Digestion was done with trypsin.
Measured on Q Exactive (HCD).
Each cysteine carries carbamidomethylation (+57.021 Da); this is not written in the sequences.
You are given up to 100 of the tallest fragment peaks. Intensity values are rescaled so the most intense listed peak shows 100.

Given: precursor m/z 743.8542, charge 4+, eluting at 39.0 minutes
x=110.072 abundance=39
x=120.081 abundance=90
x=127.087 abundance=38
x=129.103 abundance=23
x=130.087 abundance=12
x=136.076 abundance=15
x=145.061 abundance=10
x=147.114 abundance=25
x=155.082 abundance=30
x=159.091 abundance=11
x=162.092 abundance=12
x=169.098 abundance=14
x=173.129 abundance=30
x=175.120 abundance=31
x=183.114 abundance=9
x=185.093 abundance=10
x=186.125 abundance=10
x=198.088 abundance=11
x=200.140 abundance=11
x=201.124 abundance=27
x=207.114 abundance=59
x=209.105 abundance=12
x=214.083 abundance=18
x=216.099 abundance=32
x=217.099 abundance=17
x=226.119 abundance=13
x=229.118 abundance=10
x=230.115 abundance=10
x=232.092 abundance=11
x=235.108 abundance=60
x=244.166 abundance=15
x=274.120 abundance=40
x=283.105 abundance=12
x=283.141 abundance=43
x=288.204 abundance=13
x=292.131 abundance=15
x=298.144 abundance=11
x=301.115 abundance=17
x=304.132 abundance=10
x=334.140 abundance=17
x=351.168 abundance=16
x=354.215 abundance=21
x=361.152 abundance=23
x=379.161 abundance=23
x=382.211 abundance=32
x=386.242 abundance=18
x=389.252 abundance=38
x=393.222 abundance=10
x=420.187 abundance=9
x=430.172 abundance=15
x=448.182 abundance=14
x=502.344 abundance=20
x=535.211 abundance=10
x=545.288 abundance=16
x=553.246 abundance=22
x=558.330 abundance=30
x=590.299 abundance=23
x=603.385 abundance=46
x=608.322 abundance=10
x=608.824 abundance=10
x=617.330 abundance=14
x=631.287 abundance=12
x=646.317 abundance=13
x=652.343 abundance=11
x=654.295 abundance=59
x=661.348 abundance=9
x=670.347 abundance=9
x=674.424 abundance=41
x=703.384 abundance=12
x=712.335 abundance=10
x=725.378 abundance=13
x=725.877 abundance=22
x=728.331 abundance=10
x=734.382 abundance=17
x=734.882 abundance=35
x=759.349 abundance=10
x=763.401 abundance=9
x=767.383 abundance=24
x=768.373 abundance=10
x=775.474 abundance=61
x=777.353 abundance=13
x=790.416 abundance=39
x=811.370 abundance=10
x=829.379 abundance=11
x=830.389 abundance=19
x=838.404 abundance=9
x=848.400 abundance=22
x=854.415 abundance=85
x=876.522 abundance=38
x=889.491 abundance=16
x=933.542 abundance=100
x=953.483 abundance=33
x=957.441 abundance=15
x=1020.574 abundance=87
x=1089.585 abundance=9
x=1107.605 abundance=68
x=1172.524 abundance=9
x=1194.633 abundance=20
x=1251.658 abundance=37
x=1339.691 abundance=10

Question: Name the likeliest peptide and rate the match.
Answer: GPQVYTMAPPKEEM(+15.99)TQSQVSITCM(+15.99)VK
Reliability: 98%

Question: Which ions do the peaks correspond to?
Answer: a_2 at 127.09; y_1-H2O at 129.10; y_1-NH3 at 130.09; immonium Y at 136.08; y_1 at 147.11; b_2 at 155.08; b_3 at 283.14; internal-TMA at 304.13; a_4 at 354.22; b_4 at 382.21; y_3 at 393.22; y_4 at 553.25; y_5-CH4SO at 590.30; b_6 at 646.32; y_5 at 654.30; y_6-CH4SO at 703.38; internal-PPKEEM(+15.99) at 728.33; b_7-H2O at 759.35; y_6 at 767.38; b_7 at 777.35; y_7-CH4SO at 790.42; b_8-H2O at 830.39; b_8 at 848.40; y_7 at 854.42; y_8 at 953.48; y_16-NH3(2+) at 957.44

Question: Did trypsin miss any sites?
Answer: The missed-cleavage count is 1, with no cut after K11.